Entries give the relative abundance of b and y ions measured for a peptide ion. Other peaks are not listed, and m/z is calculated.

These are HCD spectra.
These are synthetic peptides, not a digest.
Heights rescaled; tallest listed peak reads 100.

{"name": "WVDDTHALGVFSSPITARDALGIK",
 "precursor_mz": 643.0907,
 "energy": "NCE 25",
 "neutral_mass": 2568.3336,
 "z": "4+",
 "peaks": {"147.113": [3, "y1"], "258.161": [47, "y7^3"], "260.197": [1, "y2"], "286.155": [20, "b2"], "317.218": [1, "y3"], "377.661": [3, "b6^2"], "385.568": [1, "y11^3"], "401.182": [1, "b3"], "413.180": [6, "b7^2"], "414.579": [1, "y12^3"], "469.722": [5, "b8^2"], "492.612": [7, "y14^3"], "498.233": [3, "b9^2"], "501.340": [1, "y5"], "516.209": [2, "b4"], "525.635": [1, "y15^3"], "544.642": [1, "y16^3"], "547.767": [3, "b10^2"], "577.848": [9, "y11^2"], "621.364": [9, "y12^2"], "651.702": [3, "y19^3"], "664.880": [25, "y13^2"], "685.385": [16, "y20^3"], "723.727": [4, "y21^3"], "738.414": [34, "y14^2"], "754.315": [1, "b6"], "762.069": [100, "y22^3"], "770.722": [1, "b22^3"], "787.949": [5, "y15^2"], "795.092": [38, "y23^3"], "816.459": [24, "y16^2"], "825.353": [1, "b7"], "873.001": [10, "y17^2"], "908.520": [6, "y18^2"], "938.437": [1, "b8"], "995.458": [2, "b9"], "1094.526": [2, "b10"], "1155.579": [1, "b22^2"]}}

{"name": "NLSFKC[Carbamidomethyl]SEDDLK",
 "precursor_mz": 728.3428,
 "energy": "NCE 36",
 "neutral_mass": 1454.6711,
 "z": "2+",
 "peaks": {"147.113": [78, "y1"], "228.134": [79, "b2"], "260.197": [100, "y2"], "315.166": [20, "b3"], "375.224": [22, "y3"], "490.251": [12, "y4"], "497.729": [16, "y8^2"], "571.263": [5, "y9^2"], "614.779": [17, "y10^2"], "619.293": [13, "y5"], "671.321": [13, "y11^2"], "706.325": [41, "y6"], "750.360": [6, "b6"], "866.356": [84, "y7"], "994.451": [51, "y8"], "1141.519": [33, "y9"], "1196.489": [20, "b10"], "1228.551": [51, "y10"]}}

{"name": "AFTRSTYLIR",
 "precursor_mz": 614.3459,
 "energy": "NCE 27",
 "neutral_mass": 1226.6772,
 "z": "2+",
 "peaks": {"175.119": [100, "y1"], "219.113": [17, "b2"], "288.203": [6, "y2"], "320.160": [4, "b3"], "401.287": [6, "y3"], "470.748": [9, "b8^2"], "476.262": [12, "b4"], "505.293": [4, "y8^2"], "527.290": [4, "b9^2"], "665.398": [8, "y5"], "752.430": [28, "y6"], "827.405": [18, "b7"], "940.489": [49, "b8"], "1053.573": [60, "b9"]}}

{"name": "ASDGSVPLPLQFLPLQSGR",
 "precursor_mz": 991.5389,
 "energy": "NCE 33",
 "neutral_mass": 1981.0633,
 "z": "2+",
 "peaks": {"159.076": [2, "b2"], "175.119": [2, "y1"], "232.140": [2, "y2"], "274.103": [2, "b3"], "319.172": [6, "y3"], "331.125": [6, "b4"], "418.157": [7, "b5"], "447.231": [5, "y4"], "517.225": [8, "b6"], "523.293": [1, "y9^2"], "560.315": [2, "y5"], "614.278": [1, "b7"], "628.362": [28, "y11^2"], "657.368": [61, "y6"], "684.904": [4, "y12^2"], "727.362": [3, "b8"], "733.430": [12, "y13^2"], "770.452": [18, "y7"], "782.964": [4, "y14^2"], "917.520": [23, "y8"], "937.499": [1, "b10"], "1045.579": [17, "y9"], "1158.663": [5, "y10"], "1255.716": [75, "y11"], "1368.800": [5, "y12"], "1465.853": [100, "y13"], "1564.921": [2, "y14"]}}

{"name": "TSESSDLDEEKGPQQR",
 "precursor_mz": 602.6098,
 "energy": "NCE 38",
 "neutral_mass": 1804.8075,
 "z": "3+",
 "peaks": {"175.119": [20, "y1"], "189.087": [39, "b2"], "303.178": [6, "y2"], "357.206": [12, "y6^2"], "528.289": [26, "y4"], "543.762": [17, "y9^2"], "585.310": [100, "y5"], "600.304": [18, "y10^2"], "657.818": [13, "y11^2"], "701.334": [17, "y12^2"], "713.405": [44, "y6"], "744.850": [36, "y13^2"], "809.371": [9, "y14^2"], "842.448": [32, "y7"], "971.490": [22, "y8"], "1086.517": [31, "y9"]}}

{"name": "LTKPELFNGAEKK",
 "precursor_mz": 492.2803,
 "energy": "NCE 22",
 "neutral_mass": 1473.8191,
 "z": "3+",
 "peaks": {"147.113": [13, "y1"], "215.139": [29, "b2"], "266.658": [6, "y5^2"], "275.208": [25, "y2"], "323.680": [26, "y6^2"], "341.710": [9, "b6^2"], "343.234": [4, "b3"], "397.214": [16, "y7^2"], "404.250": [5, "y3"], "415.245": [11, "b7^2"], "453.756": [9, "y8^2"], "472.266": [15, "b8^2"], "475.287": [9, "y4"], "500.777": [7, "b9^2"], "532.309": [42, "y5"], "536.295": [4, "b10^2"], "566.803": [100, "y10^2"], "569.329": [12, "b5"], "600.817": [14, "b11^2"], "630.851": [99, "y11^2"], "646.352": [62, "y6"], "664.864": [5, "b12^2"], "681.375": [95, "y12^2"], "682.413": [47, "b6"], "793.420": [11, "y7"], "829.482": [16, "b7"], "943.525": [2, "b8"], "1132.600": [8, "y10"], "1200.626": [4, "b11"]}}

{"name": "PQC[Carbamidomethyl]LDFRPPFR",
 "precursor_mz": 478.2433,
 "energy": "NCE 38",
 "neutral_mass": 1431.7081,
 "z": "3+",
 "peaks": {"175.119": [34, "y1"], "226.119": [18, "b2"], "258.650": [8, "y4^2"], "322.187": [2, "y2"], "336.701": [3, "y5^2"], "386.149": [8, "b3"], "410.235": [100, "y6^2"], "419.240": [8, "y3"], "459.219": [2, "b7^2"], "467.748": [5, "y7^2"], "516.293": [57, "y4"], "524.290": [6, "y8^2"], "604.306": [27, "y9^2"], "614.260": [3, "b5"], "629.805": [1, "b10^2"], "668.335": [21, "y10^2"], "672.394": [1, "y5"], "819.462": [2, "y6"]}}

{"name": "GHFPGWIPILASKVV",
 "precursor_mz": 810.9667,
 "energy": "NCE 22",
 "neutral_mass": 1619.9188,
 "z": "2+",
 "peaks": {"195.088": [43, "b2"], "342.156": [100, "b3"], "345.250": [3, "y3"], "432.282": [9, "y4"], "503.319": [4, "y5"], "595.329": [3, "b11^2"], "616.403": [8, "y6"], "682.310": [8, "b6"], "702.893": [16, "b13^2"], "713.926": [29, "y13^2"], "752.427": [66, "b14^2"], "795.394": [30, "b7"], "826.540": [25, "y8"], "939.624": [4, "y9"], "1005.531": [5, "b9"], "1118.615": [5, "b10"], "1125.703": [4, "y10"], "1189.652": [8, "b11"], "1276.684": [6, "b12"], "1279.777": [71, "y12"], "1426.846": [13, "y13"]}}

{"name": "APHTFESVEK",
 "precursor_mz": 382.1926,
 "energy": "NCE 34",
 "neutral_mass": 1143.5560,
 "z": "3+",
 "peaks": {"147.113": [100, "y1"], "169.097": [14, "b2"], "276.155": [64, "y2"], "306.156": [20, "b3"], "375.224": [27, "y3"], "407.204": [10, "b4"], "462.256": [79, "y4"], "488.740": [29, "y8^2"], "537.267": [21, "y9^2"], "554.272": [8, "b5"], "591.298": [18, "y5"], "683.315": [14, "b6"], "738.367": [22, "y6"], "839.415": [41, "y7"]}}